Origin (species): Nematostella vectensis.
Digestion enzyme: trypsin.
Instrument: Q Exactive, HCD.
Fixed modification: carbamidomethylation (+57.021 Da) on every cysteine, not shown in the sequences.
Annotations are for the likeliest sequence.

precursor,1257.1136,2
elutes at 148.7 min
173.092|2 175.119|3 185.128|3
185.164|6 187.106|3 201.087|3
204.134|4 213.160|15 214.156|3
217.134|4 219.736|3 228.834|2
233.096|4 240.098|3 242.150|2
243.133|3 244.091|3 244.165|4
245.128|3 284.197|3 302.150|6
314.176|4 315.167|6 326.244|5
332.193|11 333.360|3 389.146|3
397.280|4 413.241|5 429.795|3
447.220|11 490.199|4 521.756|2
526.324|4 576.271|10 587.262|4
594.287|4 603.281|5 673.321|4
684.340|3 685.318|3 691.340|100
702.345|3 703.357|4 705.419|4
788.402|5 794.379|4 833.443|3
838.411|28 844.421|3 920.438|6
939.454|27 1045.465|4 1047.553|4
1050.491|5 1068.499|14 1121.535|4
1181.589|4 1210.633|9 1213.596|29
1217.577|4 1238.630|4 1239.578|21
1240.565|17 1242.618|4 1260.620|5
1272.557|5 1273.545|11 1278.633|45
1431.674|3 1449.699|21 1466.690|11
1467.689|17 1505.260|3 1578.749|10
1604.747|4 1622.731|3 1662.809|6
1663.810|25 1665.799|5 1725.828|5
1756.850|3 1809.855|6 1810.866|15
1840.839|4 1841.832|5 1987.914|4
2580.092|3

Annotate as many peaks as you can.
y2 +GK 204.134, y3 +Q 332.193, y4 +D 447.220, y5 +F 594.287, y6 +P 691.340, y7 +F 838.411, y8 +T 939.454, y9 +E 1068.499, y10 +L 1181.589, y11 +P 1278.633, y13 +GN 1449.699, y14 +E 1578.749, y15 +F 1725.828, y16 +D 1840.839, y17 +F 1987.914, b2 +LV 213.160, b3 +L 326.244, b4 +A 397.280, b5 +E 526.324, y2-NH3 187.106, y3-NH3 315.167, y5-H2O 576.271, y9-H2O 1050.491, y11-H2O 1260.620, b11-H2O 1217.577, a2 185.164, internal AE-CO 173.092, internal LA 185.128, internal AE 201.087, internal FP-CO 217.134, internal LE 243.133, internal DQ 244.091, internal FP 245.128, internal VLA 284.197, internal VLAE 413.241, y16 isotope 1841.832

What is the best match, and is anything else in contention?
LVLAEFDFEGNPLETFPFDQGK, 99%

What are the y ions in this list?
y2, y3, y4, y5, y6, y7, y8, y9, y10, y11, y13, y14, y15, y16 and y17.

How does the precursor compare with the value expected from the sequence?
The theoretical value, m/z 1257.1154, yields a relative error of -1.4 ppm.

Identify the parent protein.
Sulfide:quinone oxidoreductase, mitochondrial (NEMVEDRAFT_v1g157740, A7REX4), residues 380 to 401.

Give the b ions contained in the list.
b2, b3, b4 and b5.